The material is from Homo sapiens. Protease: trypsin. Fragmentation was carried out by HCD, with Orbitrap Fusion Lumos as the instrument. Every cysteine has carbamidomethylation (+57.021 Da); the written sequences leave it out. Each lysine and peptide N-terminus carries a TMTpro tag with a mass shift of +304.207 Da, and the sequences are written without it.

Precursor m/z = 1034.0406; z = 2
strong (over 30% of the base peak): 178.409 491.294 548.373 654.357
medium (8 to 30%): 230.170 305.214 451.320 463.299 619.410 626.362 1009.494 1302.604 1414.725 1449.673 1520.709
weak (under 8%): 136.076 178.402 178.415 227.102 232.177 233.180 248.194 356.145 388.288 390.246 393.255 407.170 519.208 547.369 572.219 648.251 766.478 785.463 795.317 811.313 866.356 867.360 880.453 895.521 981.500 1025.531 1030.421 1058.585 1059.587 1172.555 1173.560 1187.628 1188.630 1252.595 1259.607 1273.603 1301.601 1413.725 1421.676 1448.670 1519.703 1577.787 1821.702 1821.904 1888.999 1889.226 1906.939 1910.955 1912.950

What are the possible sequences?
WYPEEYEFAPK
Probability: 0.99

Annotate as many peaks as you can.
imm Y = 136.076 | int(PE) = 227.102 | whole tag = 305.214 | int(PEE) = 356.145 | y1 = 451.320 | a1 = 463.299 | b1 = 491.294 | int(YPEE) = 519.208 | y2 = 548.373 | y3 = 619.410 | a2 = 626.362 | int(PEEYE) = 648.251 | b2 = 654.357 | y4 = 766.478 | int(PEEYEF) = 795.317 | b4 = 880.453 | y5 = 895.521 | a5 = 981.500 | b5 = 1009.494 | p-NH3++ = 1025.531 | y6 = 1058.585 | b6 = 1172.555 | b6 isotope = 1173.560 | y7 = 1187.628 | y7 isotope = 1188.630 | a7 = 1273.603 | b7 = 1301.601 | y9 = 1413.725 | b8 = 1448.670 | b9 = 1519.703

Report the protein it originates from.
Oligoribonuclease, mitochondrial (REXO2, Q9Y3B8), residues 179 to 189.

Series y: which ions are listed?
y1, y2, y3, y4, y5, y6, y7 and y9.